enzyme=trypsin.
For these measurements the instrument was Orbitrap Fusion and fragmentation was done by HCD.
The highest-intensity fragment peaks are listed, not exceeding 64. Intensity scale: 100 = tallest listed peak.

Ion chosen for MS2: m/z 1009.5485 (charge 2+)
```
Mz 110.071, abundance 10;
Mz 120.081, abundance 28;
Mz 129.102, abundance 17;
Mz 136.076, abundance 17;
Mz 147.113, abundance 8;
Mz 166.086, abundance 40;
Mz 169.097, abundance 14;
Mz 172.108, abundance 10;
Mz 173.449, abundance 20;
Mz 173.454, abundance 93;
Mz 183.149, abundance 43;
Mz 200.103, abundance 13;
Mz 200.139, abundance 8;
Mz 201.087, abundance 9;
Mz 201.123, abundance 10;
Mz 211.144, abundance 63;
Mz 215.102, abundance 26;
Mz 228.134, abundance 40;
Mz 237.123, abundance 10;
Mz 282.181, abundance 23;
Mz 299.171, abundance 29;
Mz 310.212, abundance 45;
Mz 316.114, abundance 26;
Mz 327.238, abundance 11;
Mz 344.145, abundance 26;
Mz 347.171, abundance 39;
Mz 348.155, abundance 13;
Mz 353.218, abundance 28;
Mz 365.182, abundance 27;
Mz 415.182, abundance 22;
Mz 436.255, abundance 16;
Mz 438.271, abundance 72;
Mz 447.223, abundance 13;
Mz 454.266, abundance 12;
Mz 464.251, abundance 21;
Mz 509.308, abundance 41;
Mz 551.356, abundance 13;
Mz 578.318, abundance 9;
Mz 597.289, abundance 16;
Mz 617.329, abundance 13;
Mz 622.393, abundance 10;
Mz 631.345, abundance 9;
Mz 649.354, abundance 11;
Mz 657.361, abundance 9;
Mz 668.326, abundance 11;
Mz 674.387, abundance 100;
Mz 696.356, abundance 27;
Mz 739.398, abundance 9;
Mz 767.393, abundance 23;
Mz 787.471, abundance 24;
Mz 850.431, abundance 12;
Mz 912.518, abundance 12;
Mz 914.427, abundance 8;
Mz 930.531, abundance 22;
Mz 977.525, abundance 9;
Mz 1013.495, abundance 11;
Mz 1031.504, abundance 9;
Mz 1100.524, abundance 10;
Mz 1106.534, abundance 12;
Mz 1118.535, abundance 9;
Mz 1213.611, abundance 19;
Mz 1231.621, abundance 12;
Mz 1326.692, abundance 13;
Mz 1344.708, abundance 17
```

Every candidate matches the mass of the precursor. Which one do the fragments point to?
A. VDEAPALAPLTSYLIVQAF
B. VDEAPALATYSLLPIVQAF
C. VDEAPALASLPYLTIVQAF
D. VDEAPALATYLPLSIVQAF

Answer: B

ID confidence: high
Peak assignments:
ion	m/z
y1	166.086
y2	237.123
y3	365.182
y4	464.251
y6	674.387
y7	787.471
b2	215.102
b3	344.145
b4	415.182
b7	696.356
b8	767.393
b10	1031.504
b11	1118.535
b12	1231.621
b13	1344.708
y3-H2O	347.171
y3-NH3	348.155
y4-NH3	447.223
y6-NH3	657.361
b9-H2O	850.431
b10-H2O	1013.495
b11-H2O	1100.524
b12-H2O	1213.611
b13-H2O	1326.692
a8	739.398
internal-PAL	282.181
internal-VQA	299.171
internal-PIV	310.212
internal-DEA	316.114
internal-APAL	353.218
internal-PIVQ	438.271
internal-PALAT	454.266
internal-PIVQA	509.308
internal-PALATY	617.329
F immonium	120.081
Y immonium	136.076